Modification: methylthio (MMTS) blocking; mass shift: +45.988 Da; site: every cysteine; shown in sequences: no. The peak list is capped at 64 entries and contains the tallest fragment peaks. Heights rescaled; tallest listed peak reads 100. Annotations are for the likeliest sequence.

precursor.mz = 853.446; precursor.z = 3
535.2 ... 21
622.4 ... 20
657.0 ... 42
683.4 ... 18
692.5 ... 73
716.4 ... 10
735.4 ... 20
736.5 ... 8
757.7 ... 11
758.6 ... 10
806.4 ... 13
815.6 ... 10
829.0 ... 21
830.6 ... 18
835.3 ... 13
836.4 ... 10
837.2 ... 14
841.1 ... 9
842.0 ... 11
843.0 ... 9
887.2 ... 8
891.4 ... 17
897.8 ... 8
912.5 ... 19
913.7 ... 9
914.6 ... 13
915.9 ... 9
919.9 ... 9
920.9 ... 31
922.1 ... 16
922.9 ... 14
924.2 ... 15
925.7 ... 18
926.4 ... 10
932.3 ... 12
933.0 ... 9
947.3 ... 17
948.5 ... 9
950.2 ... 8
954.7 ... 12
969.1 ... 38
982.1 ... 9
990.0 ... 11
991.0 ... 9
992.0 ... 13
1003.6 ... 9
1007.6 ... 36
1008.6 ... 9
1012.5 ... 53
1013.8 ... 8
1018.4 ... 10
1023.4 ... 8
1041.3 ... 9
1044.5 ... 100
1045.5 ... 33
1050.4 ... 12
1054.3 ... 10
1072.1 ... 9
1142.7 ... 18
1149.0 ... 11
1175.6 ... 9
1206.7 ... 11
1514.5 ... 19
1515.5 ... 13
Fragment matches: 535.2 y4; 622.4 y5; 657.0 b14^2; 683.4 b15-H2O^2; 692.5 b15^2; 735.4 y6; 736.5 y6 isotope; 806.4 b17^2; 912.5 b19^2; 969.1 b20^2; 1003.6 b21-H2O^2; 1012.5 b21^2; 1044.5 y9; 1045.5 y9 isotope; 1142.7 b23^2; 1175.6 y10; 1206.7 b24^2; 1514.5 b16; 1515.5 b16 isotope
Peptide matches:
#1 TAM[Oxidation]GGPNAPLTVDAAMPVLISFLQK 90%
Modifications: oxidation on M3; Formula: C114H188N28O34S2; Intensity explained: 49%; Bond coverage: 9 of 24; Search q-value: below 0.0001; From protein: C-factor (BEMITA_LOCUS12832, A0A9P0ANV5); Position in protein: 204-228; Protein's organism: Bemisia tabaci; Precursor neutral mass: 2557.316 Da; Order not shown by the fragments: T1-A14, V18-L19, F22-L23

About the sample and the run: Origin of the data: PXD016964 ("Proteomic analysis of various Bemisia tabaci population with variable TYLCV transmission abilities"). Taxonomy: Bemisia tabaci. Adults ground in liquid nitrogen, TCA-acetone precipitation, urea solubilisation, DTT reduction, MMTS blocking, trypsin digestion, SPE desalting; nanoLC C18 on LTQ Orbitrap Velos, top-10 DDA, triplicate injections with blanks. Experimental condition: material: whole adult insects; medium: cotton seedlings. Protease: trypsin. Instrument used: LTQ Orbitrap Velos. Fragments were measured at unit resolution, so match them within 0.5 m/z.